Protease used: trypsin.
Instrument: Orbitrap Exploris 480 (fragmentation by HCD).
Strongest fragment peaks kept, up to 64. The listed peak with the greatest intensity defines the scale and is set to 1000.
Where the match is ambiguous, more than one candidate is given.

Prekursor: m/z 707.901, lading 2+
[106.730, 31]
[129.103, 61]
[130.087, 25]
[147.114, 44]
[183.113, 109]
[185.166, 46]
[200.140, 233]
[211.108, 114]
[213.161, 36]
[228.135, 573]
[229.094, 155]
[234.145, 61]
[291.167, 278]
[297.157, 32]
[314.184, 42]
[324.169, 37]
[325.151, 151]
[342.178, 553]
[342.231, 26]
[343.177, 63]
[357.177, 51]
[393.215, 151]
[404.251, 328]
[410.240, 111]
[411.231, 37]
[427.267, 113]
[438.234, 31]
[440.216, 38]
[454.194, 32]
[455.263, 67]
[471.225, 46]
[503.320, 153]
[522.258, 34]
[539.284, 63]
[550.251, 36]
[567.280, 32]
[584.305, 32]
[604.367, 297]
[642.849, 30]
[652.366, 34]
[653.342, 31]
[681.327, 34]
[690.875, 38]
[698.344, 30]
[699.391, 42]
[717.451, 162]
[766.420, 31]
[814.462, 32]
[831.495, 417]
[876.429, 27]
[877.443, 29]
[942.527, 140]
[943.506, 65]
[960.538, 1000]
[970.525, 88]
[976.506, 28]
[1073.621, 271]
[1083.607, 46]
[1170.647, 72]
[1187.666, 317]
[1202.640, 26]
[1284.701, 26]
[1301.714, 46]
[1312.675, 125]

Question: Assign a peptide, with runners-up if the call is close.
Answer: LNNIENLTVLGSK, 0.99

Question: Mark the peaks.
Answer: y1-H2O 129.10, y1-NH3 130.09, y1 147.11, VL-CO internal 185.17, a2 200.14, b2-NH3 211.11, VL internal 213.16, b2 228.14, NN internal 229.09, y2 234.15, y3 291.17, a3 314.18, b3-H2O 324.17, b3-NH3 325.15, b3 342.18, NIE internal 357.18, y4 404.25, a4 427.27, b4-NH3 438.23, b4 455.26, y5 503.32, b5-NH3 567.28, b5 584.31, y6 604.37, y12-NH3++ 642.85, b6-NH3 681.33, b6 698.34, prec-NH3++ 699.39, y7 717.45, y8-NH3 814.46, y8 831.50, y9-H2O 942.53, y9-NH3 943.51, y9 960.54, y10 1073.62, y11-NH3 1170.65, y11 1187.67, y12 1301.71

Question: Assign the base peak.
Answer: At m/z 960.538: y9, corresponding to the last 9 residues (ENLTVLGSK), charge 1+.

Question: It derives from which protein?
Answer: Conserved archaeal protein, pyruvate oxidoreductase-associated (porE, Q6LX49, Methanococcus maripaludis), residues 134 to 146.

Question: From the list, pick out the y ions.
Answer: y1, y2, y3, y4, y5, y6, y7, y8, y9, y10, y11 and y12.

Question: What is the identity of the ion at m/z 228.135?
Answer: That's b2 at m/z 228.135, in other words the first 2 residues (LN), charge 1+.